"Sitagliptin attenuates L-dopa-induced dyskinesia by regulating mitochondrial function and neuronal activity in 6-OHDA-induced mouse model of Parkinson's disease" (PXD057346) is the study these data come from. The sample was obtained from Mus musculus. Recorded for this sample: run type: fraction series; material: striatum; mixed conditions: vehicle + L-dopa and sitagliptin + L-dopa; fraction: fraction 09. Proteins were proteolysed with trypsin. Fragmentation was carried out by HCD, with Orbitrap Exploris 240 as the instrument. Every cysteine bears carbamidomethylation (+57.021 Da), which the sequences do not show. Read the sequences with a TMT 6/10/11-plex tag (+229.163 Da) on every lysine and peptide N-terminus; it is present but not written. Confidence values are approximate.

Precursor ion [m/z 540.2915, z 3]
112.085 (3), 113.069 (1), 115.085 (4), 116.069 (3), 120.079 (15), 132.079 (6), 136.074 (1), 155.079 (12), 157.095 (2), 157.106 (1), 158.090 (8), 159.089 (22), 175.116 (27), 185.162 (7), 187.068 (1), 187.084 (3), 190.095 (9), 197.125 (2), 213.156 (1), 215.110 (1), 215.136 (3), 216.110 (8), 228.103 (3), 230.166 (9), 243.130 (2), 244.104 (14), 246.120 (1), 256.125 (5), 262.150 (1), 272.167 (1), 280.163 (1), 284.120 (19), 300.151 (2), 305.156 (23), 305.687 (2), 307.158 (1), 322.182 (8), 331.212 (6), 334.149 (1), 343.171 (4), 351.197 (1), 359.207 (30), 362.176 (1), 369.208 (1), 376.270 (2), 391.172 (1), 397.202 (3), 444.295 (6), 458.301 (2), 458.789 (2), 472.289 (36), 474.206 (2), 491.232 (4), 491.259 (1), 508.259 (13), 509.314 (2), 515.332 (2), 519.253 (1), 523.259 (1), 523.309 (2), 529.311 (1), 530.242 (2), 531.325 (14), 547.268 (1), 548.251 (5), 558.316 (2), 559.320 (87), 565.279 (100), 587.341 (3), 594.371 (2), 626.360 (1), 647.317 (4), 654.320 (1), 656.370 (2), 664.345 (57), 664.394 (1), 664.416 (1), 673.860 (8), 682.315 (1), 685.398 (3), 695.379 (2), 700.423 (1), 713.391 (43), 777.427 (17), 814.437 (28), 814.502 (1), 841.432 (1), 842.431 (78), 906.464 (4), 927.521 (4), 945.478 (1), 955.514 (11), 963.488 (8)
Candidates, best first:
1. ELSPGELVGWFR, very high, 99%
Modifications: only the fixed ones; Calculated monoisotopic mass: 1617.8718 Da; Bond coverage: 11 of 11; Protein's organism: Mus musculus; Residues whose order the peaks leave open: none
Peak identities: immonium R-NH3 at 112.085, immonium F at 120.079, internal PG at 155.079, internal VG at 157.095, y1-H2O at 157.106, y1-NH3 at 158.090, immonium W at 159.089, y1 at 175.116, internal LV-CO at 185.162, internal GE at 187.068, internal LV at 213.156, internal EL-CO at 215.136, internal GW-CO at 216.110, cleaved tag at 230.166, internal EL at 243.130, internal GW at 244.104, y3-NH3++ at 246.120, internal PGE at 284.120, internal GEL at 300.151, y2-NH3 at 305.156, y2 at 322.182, a1 at 331.212, internal WF at 334.149, internal VGW at 343.171, b1 at 359.207, internal GWF at 391.172, internal PGEL at 397.202, a2 at 444.295, b2 at 472.289, y3-NH3 at 491.232, y3 at 508.259, a3 at 531.325, y4-H2O at 547.268, y4-NH3 at 548.251, b3 at 559.320, y4 at 565.279, y5-NH3 at 647.317, b4 at 656.370, y5 at 664.345, a5 at 685.398, b5-H2O at 695.379, b5 at 713.391, y6 at 777.427, a6 at 814.437, b6 at 842.431, y7 at 906.464, a7 at 927.521, y8-H2O at 945.478, b7 at 955.514, y8 at 963.488